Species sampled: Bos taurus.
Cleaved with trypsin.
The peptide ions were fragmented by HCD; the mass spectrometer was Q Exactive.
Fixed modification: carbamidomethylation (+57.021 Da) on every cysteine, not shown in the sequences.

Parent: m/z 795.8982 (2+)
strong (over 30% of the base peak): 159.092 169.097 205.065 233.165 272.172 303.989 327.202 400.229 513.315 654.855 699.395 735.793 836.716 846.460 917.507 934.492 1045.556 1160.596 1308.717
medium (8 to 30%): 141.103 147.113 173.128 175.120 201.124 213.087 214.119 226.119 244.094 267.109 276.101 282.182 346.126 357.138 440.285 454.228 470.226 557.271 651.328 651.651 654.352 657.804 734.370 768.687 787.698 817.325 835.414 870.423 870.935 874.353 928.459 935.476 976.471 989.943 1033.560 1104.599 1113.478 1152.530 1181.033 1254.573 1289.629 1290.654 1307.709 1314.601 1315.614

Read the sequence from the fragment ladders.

For precursor m/z 795.8982 and charge 2+: neutral mass 1589.782 Da.

From a start of water plus a proton (19.018), the y ions read from the C-terminal end:
y1 175.120: +156.102 = R
y2 272.172: +97.052 = P
y3 400.229: +128.057 = Q
y4 513.315: +113.086 = L/I
y5 699.395: +186.080 = W
y6 846.460: +147.065 = F
y7 917.507: +71.047 = A
y8 1045.556: +128.049 = Q
y9 1160.596: +115.040 = D
y10 1289.629: +129.033 = E
Last y -> MH+ (whole peptide): 301.16 = a gap of unknown composition

Putting the steps together: <gap 301.16>EDQAFWLQPR. This is not a full sequence. Each L may be isoleucine.

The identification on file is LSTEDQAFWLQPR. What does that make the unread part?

301.16 Da is LST, whose residues add up to 301.164.
Calculated mass 1589.784 Da; observed 1589.782 Da.

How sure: 99%
Peak labels: y1 = 175.120; y2 = 272.172; y3 = 400.229; y4 = 513.315; y5 = 699.395; y6 = 846.460; y7 = 917.507; y8 = 1045.556; y9 = 1160.596; y10 = 1289.629; b2 = 201.124; a2 = 173.128; int. TED = 346.126; imm(W) = 159.092